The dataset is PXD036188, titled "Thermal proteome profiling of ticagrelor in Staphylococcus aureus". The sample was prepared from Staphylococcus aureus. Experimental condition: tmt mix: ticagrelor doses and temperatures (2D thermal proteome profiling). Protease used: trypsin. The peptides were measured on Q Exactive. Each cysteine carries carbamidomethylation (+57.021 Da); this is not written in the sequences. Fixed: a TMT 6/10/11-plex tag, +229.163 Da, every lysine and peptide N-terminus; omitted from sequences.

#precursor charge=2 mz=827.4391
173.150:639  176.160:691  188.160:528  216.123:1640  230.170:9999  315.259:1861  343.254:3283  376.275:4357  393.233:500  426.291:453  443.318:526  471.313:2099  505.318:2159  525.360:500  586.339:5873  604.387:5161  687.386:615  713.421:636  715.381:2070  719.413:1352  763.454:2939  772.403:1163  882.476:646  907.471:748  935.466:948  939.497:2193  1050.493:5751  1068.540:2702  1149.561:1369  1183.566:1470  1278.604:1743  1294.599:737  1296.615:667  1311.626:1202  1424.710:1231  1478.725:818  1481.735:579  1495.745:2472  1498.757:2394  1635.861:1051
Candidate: LQDEGYDVEK (prob. 0.99)
Mods: only the fixed ones | Error: -1.6 ppm | Matched intensity: 77% | Stretches of unproven order: none
Peaks accounted for: cleaved tag 230.170 | a1 315.259 | b1 343.254 | y1 376.275 | a2 443.318 | b2 471.313 | y2 505.318 | b3 586.339 | y3 604.387 | a4 687.386 | b4 715.381 | y4 719.413 | b5 772.403 | y5 882.476 | a6 907.471 | b6 935.466 | y6 939.497 | b7 1050.493 | y7 1068.540 | b8 1149.561 | y8 1183.566 | b9 1278.604 | y9-NH3 1294.599 | y9 1311.626